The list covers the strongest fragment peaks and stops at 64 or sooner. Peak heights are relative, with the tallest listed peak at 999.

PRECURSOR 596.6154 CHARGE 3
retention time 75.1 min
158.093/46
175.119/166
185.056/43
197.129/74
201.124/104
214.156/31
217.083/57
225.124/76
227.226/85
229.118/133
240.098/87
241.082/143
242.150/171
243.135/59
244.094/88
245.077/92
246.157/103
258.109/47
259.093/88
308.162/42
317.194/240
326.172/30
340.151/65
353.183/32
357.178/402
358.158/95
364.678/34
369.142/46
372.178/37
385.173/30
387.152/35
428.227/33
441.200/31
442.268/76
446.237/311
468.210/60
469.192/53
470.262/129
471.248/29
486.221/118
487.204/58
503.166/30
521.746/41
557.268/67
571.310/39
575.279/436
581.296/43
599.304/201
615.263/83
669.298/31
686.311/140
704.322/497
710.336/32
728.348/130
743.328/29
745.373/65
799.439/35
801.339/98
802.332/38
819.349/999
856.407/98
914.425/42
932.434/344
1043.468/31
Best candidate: IQDLEEQLDEEEAAR
Posterior probability: 0.99
Modified residues: none | Calculated monoisotopic mass: 1786.8221 Da | Share of listed intensity explained: 87% | Cleavages seen: 13 of 14 | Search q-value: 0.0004 | Source protein: Myosin-10 isoform X1 (myh10, A0A8M3BA62) | Protein positions: 993-1007 | Organism: Danio rerio | Termini: one end was not made by the enzyme | Residues the ladder does not order: I1-Q2
Assigned peaks: 158.093 (y1-NH3); 175.119 (y1); 201.124 (int(DL-CO)); 214.156 (a2); 217.083 (int(DE-CO)); 225.124 (b2-NH3); 229.118 (int(DL)); 240.098 (int(EQ-H2O)); 241.082 (int(EE-H2O)); 242.150 (b2); 243.135 (int(LE)); 244.094 (int(QD)); 245.077 (int(DE)); 246.157 (y2); 258.109 (int(EQ)); 259.093 (int(EE)); 317.194 (y3); 340.151 (b3-NH3); 357.178 (b3); 369.142 (int(EEQ-H2O)); 372.178 (int(LEE)); 387.152 (int(EEQ)); 428.227 (y4-H2O); 442.268 (a4); 446.237 (y4); 470.262 (b4); 486.221 (int(QDLE)); 487.204 (int(DLEE)); 503.166 (int(DEEE)); 521.746 (y9-H2O²⁺); 557.268 (y5-H2O); 571.310 (a5); 575.279 (y5); 581.296 (b5-H2O); 599.304 (b5); 686.311 (y6-H2O); 704.322 (y6); 710.336 (b6-H2O); 728.348 (b6); 801.339 (y7-H2O); 819.349 (y7); 856.407 (b7); 914.425 (y8-H2O); 932.434 (y8); 1043.468 (y9-NH3)

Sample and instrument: Sample organism: Danio rerio. Protease for the digest: trypsin. Ions fragmented via HCD.